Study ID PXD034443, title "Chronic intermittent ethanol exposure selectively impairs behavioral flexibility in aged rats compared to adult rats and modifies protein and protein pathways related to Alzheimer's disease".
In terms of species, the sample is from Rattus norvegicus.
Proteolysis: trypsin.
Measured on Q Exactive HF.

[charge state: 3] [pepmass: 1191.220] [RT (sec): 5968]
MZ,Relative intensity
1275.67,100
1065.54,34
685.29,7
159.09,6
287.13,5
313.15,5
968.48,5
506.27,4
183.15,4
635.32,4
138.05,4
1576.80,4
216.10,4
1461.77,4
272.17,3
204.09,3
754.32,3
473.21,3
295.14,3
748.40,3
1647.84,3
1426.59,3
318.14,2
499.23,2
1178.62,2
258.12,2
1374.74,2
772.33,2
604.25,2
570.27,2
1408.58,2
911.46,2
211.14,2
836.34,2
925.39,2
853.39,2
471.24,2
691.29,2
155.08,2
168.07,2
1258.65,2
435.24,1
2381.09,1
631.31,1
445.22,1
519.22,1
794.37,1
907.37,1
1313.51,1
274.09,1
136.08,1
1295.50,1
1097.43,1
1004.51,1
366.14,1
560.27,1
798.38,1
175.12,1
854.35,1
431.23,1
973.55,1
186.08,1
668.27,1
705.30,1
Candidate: SQAWMSYAGDSELPSQWADSVPLPGYIEAYPR
Estimated confidence: 0.99
Share of listed intensity explained: 89%
Bonds covered: 25 of 31
Measured neutral mass: 3570.638 Da
Matched peaks:
1275.67,y11+
1065.54,y9+
685.29,int PSQWAD
159.09,Imm-W
287.13,b3+
313.15,int PSQ
968.48,y8+
506.27,y4+
183.15,int LP-CO
635.32,y5+
1576.80,y14+
216.10,b2+
1461.77,y13+
272.17,y2+
473.21,b4+
295.14,int PSQ-H2O
748.40,y6+
1647.84,y15+
1426.59,b13+
318.14,int PGY
499.23,int PSQW
1178.62,y10+
258.12,int AW
1374.74,y12+
604.25,b5+
570.27,int PSQWA
1408.58,b13-H2O+
911.46,y7+
211.14,int LP
836.34,b7-H2O+
925.39,b8+
691.29,b6+
155.08,int PG
1258.65,y11-NH3+
435.24,y3+
631.31,int PGYIEA
445.22,a4+
907.37,b8-H2O+
1313.51,b12+
136.08,Imm-Y
1295.50,b12-H2O+
1097.43,b10+
560.27,int PGYIE
175.12,y1+
854.35,b7+
431.23,int LPGY